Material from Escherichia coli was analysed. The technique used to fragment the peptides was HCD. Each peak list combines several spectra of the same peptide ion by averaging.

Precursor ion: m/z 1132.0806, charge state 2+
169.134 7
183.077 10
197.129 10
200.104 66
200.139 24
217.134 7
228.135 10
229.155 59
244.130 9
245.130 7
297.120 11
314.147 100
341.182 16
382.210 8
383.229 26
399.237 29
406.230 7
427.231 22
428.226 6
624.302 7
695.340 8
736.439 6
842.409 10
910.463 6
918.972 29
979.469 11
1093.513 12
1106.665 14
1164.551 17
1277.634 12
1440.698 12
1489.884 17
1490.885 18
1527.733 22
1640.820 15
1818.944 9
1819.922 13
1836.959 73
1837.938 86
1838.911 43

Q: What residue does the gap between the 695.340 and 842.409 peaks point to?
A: Subtraction gives 147.069, which matches the residue mass of phenylalanine (F) (147.068).

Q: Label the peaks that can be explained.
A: y4 = 406.230; y6 +SM = 624.302; y7 +A = 695.340; y8 +F = 842.409; y9 +H = 979.469; y10 +N = 1093.513; y11 +A = 1164.551; y12 +L = 1277.634; y13 +Y = 1440.698; y14 +S = 1527.733; y15 +L = 1640.820; y17^2 +PV = 918.972; b2 +AQ = 200.104; b3 +N = 314.147; b4 +I = 427.231; b7 +PVL = 736.439; y17-NH3 = 1819.922; y17-NH3^2 = 910.463; b2-NH3 = 183.077; b3-NH3 = 297.120; a4 = 399.237; int(PV-CO) = 169.134; int(PV) = 197.129; int(NI-CO) = 200.139; int(NI) = 228.135

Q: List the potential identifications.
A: AQNIPVLSYLANHFASMTGTK (prob. 0.99)

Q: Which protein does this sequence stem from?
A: Threonine/serine transporter TdcC (tdcC, P0AAD8), residues 288 to 308.